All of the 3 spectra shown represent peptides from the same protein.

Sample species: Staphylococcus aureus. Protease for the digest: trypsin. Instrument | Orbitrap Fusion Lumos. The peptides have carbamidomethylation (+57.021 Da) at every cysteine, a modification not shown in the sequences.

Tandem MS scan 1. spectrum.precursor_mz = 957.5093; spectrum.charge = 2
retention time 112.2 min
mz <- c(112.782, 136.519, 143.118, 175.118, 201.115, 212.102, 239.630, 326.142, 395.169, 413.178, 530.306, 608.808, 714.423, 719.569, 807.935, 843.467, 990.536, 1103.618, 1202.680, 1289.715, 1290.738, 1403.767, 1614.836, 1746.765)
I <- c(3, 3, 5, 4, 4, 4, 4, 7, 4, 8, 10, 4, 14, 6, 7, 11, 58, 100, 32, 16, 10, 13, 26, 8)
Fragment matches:
1103.618 → y9
990.536 → y8
1202.680 → y10
1614.836 → y14
1289.715 → y11
714.423 → y6
1403.767 → y12
843.467 → y7
530.306 → y4
413.178 → internal PNNS
807.935 → y14 2+
326.142 → internal PNN
143.118 → a2
175.118 → y1
212.102 → internal PN
Peptide call: GIEPNNSVLFEAINLQR
ID confidence: 0.99

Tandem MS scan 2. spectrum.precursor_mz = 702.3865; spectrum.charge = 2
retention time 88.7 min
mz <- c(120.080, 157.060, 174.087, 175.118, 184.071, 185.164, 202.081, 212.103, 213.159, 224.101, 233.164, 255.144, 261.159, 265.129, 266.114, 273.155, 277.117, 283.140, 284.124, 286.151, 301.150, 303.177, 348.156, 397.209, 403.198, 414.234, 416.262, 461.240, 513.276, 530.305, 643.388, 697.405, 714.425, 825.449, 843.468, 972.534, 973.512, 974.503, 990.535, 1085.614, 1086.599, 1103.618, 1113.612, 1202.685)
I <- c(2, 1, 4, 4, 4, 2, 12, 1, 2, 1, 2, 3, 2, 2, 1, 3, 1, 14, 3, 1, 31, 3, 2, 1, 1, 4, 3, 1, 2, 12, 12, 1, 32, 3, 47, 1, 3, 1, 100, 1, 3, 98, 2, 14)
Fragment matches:
990.535 → y8
1103.618 → y9
843.468 → y7
714.425 → y6
301.150 → b3
1202.685 → y10
283.140 → b3-H2O
643.388 → y5
202.081 → b2
530.305 → y4
175.118 → y1
174.087 → a2
414.234 → b4
184.071 → b2-H2O
273.155 → a3
825.449 → y7-H2O
1086.599 → y9-NH3
284.124 → b3-NH3
303.177 → y2
416.262 → y3
973.512 → y8-NH3
233.164 → internal LF-CO
513.276 → y4-NH3
261.159 → internal LF
348.156 → internal FEA
120.080 → imm. F
185.164 → internal VL-CO
213.159 → internal VL
286.151 → y2-NH3
277.117 → internal FE
1085.614 → y9-H2O
461.240 → internal LFEA
397.209 → b4-NH3
Peptide call: NSVLFEAINLQR
ID confidence: 0.99

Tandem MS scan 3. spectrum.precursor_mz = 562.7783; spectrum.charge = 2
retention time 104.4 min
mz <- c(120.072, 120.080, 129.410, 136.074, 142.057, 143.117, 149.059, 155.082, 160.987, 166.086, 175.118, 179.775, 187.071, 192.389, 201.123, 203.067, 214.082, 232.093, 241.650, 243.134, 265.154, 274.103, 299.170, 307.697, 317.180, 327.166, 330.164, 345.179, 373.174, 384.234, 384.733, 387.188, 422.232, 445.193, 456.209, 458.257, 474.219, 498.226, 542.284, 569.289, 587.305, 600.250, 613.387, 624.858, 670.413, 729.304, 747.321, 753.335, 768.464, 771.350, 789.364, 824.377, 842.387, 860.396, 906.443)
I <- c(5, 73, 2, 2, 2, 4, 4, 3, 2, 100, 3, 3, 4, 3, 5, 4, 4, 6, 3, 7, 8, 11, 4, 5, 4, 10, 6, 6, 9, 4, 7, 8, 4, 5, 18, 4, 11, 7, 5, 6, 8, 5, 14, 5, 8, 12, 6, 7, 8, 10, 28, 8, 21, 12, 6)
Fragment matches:
166.086 → y1
120.080 → imm. F
789.364 → b8
842.387 → b9-H2O
456.209 → b5-H2O
860.396 → b9
474.219 → b5
274.103 → internal SDA
327.166 → b4-H2O
771.350 → b8-H2O
373.174 → internal SDAV
265.154 → y2
587.305 → b6
387.188 → internal GSIE
243.134 → internal IE
569.289 → b6-H2O
232.093 → b3
330.164 → internal SIE
345.179 → b4
445.193 → internal ELSD
201.123 → internal SI
214.082 → b3-H2O
203.067 → internal SD
317.180 → a4
187.071 → internal DA
Peptide call: SGSIELSDAVF
ID confidence: 0.99

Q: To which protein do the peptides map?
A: Large ribosomal subunit protein uL4 (rplD, P61058).

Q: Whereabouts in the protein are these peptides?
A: SGSIELSDAVF (14-24), GIEPNNSVLFEAINLQR (25-41), NSVLFEAINLQR (30-41).

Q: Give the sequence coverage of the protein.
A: 28 of 207 residues; coverage 14%.